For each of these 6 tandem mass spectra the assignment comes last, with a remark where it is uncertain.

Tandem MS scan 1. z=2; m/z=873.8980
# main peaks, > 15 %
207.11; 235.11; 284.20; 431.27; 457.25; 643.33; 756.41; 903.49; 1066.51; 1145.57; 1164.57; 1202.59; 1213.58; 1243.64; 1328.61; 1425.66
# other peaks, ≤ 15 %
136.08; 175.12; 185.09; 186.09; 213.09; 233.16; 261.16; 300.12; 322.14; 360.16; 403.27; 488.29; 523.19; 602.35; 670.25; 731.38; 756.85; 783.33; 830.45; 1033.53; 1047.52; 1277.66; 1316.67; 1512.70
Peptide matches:
  AYSPDFM[Dioxidation]FIWPNAR, probable
Precursor mass error: -3.3 ppm | Residues the ladder does not order: A1-Y2, P11-A13
Fragment assignments: 136.08 imm(Y); 175.12 y1; 185.09 internal-SP; 186.09 internal-NA; 207.11 a2; 213.09 internal-PD; 233.16 internal-FI-CO; 235.11 b2; 261.16 internal-FI; 300.12 internal-SPD; 322.14 b3; 360.16 internal-PDF; 457.25 y4; 523.19 internal-PDFM[Dioxidation]; 643.33 y5; 670.25 internal-PDFM[Dioxidation]F; 756.41 y6; 756.85 y12^2; 783.33 internal-PDFM[Dioxidation]FI; 903.49 y7; 1066.51 y8; 1213.58 y9; 1328.61 y10; 1425.66 y11; 1512.70 y12

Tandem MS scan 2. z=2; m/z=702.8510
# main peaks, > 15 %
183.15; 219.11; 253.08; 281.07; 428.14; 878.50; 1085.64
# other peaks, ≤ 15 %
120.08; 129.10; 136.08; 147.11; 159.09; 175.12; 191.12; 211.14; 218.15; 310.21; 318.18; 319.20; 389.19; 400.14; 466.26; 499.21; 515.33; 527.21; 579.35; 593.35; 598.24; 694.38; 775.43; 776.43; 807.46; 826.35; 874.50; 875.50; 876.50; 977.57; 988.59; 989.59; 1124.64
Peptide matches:
  C[Pyro-carbamidomethyl]HFVAIDIFTAK, favoured
Fragment assignments: 120.08 imm(F); 129.10 y1-H2O; 147.11 y1; 218.15 y2; 253.08 a2; 281.07 b2; 318.18 internal-FVA; 319.20 y3; 400.14 a3; 428.14 b3; 466.26 y4; 499.21 a4; 527.21 b4; 579.35 y5; 598.24 b5; 694.38 y6; 807.46 y7; 826.35 b7; 878.50 y8; 977.57 y9; 1124.64 y10

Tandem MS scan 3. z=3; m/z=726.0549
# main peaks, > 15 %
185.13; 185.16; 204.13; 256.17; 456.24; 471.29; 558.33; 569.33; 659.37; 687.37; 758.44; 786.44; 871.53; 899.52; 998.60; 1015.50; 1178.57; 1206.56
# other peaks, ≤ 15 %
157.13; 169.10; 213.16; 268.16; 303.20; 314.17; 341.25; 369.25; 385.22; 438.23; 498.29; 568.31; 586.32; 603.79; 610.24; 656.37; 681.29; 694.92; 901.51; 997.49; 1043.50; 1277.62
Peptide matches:
  LAALEASGSTNYVLVTS[Formyl]PAVGK, favoured
  LAALEASGSTNYVLVT[Formyl]SPAVGK, outside chance
Fragment assignments under the best match: 157.13 a2; 169.10 internal-PA; 185.13 b2; 185.16 internal-VL-CO; 204.13 y2; 213.16 internal-VL; 256.17 b3; 268.16 internal-PAV; 303.20 y3; 314.17 internal-ALE; 341.25 a4; 369.25 b4; 471.29 y5; 498.29 b5; 568.31 y6-H2O; 569.33 b6; 586.32 y6; 656.37 b7; 687.37 y7; 786.44 y8; 899.52 y9; 997.49 b11-H2O; 1015.50 b11; 1178.57 b12

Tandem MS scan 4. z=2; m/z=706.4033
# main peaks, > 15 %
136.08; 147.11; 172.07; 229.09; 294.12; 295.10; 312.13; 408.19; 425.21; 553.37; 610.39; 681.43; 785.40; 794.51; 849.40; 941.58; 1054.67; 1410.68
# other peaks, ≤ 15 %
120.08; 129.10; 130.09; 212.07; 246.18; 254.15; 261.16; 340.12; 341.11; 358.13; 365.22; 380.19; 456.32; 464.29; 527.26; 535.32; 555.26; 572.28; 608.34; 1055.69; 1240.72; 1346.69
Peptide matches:
  GNGT[Formyl]IFLAGPPLVK, probable
Precursor mass error: +3.5 ppm | Residues the ladder does not order: G1-N2, P11-L12
Fragment assignments: 120.08 imm(F); 129.10 y1-H2O; 130.09 y1-NH3; 147.11 y1; 172.07 b2; 212.07 b3-NH3; 229.09 b3; 246.18 y2; 261.16 internal-IF; 340.12 b4-H2O; 341.11 b4-NH3; 358.13 b4; 365.22 internal-GPPL; 456.32 y4; 553.37 y5; 610.39 y6; 681.43 y7; 794.51 y8; 941.58 y9; 1054.67 y10; 1240.72 y12

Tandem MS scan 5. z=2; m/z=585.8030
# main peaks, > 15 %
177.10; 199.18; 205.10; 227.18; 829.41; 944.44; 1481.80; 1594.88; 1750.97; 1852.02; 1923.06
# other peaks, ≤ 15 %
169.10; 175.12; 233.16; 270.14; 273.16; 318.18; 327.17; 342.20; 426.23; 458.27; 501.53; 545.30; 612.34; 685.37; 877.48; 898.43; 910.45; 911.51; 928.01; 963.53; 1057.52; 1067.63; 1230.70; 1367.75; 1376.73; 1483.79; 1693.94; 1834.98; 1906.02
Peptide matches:
  LIDGSIS[Formyl]YFK, outside chance
  LIDGS[Formyl]ISYFK, outside chance
Fragment assignments under the best match: 199.18 a2; 227.18 b2; 342.20 b3; 829.41 y7; 944.44 y8; 1057.52 y9

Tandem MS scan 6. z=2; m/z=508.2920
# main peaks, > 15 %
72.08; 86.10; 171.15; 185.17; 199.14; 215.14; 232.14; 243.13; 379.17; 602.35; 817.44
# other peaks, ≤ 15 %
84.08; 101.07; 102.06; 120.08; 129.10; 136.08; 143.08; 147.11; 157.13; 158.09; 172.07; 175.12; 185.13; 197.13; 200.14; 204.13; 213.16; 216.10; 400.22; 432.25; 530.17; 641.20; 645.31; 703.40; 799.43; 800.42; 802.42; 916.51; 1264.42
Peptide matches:
  VVNTGLS[Formyl]IGK, probable
Precursor mass error: -1.5 ppm | Residues the ladder does not order: G5-L6, S7-I8
Fragment assignments: 72.08 imm(V); 84.08 imm(K-NH3); 86.10 imm(L/I); 129.10 y1-H2O; 147.11 y1; 171.15 a2; 199.14 b2; 204.13 y2; 216.10 internal-NT; 400.22 y8-H2O^2; 432.25 y4; 602.35 y6; 703.40 y7; 799.43 y8-H2O; 800.42 y8-NH3; 817.44 y8; 916.51 y9

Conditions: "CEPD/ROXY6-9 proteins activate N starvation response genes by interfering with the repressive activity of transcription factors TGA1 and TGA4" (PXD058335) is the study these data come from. The biological material was derived from Arabidopsis thaliana. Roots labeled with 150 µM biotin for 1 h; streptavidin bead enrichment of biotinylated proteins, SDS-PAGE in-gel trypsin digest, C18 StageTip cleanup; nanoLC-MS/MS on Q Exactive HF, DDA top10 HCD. Enzyme used for proteolysis: trypsin. Mass spectrometer used: Q Exactive HF. Fragment peaks have been charge-reduced to 1+ wherever their charge could be determined.